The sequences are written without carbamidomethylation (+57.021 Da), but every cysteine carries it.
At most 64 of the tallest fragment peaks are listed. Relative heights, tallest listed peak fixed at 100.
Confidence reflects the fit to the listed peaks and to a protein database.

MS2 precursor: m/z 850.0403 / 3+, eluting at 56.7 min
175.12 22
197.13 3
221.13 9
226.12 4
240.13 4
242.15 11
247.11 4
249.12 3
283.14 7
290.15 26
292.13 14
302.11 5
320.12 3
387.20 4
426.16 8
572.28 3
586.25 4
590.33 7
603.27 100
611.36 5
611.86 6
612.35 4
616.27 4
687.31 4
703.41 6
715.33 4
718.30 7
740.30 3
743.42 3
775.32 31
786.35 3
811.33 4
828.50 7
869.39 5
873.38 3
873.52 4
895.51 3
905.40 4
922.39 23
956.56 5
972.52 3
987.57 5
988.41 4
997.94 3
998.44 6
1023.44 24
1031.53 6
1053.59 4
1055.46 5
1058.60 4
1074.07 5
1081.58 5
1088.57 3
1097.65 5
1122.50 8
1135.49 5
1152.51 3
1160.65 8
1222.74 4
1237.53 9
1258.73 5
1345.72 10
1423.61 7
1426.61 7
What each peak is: 175.12 [y1], 221.13 [internal TF-CO], 249.12 [internal TF], 290.15 [y2], 292.13 [b3], 320.12 [internal FGD], 426.16 [internal YFD], 586.25 [y5-NH3], 603.27 [y5], 718.30 [y6], 740.30 [b6], 775.32 [y7], 869.39 [y15^2], 922.39 [y8], 997.94 [y17^2], 998.44 [y17^2+i], 1023.44 [y9], 1055.46 [y18^2], 1122.50 [y10], 1237.53 [y11], 1423.61 [y12], 1426.61 [b12]
Peptide: GAYFDWAGEKWDVTFGDPTDDR
Certainty: confident, 99%
Modifications: none; Chemical formula: C116H154N28O38; Precursor error: +0.5 ppm; Matched intensity: 62%; Bond coverage: 15 of 21; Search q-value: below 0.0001; Species: Frankia alni
Likely co-fragmented peptide: VAAIGQGFQGGLAELIR [z=2] - 242.15 [b3], 956.56 [y9], 1160.65 [y11], 1345.72 [y13]

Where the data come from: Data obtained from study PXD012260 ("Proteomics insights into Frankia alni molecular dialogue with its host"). Source organism: Frankia alni ACN14a. Sample details: strain: ACN14a. Digest: trypsin. Spectrometer: Q Exactive.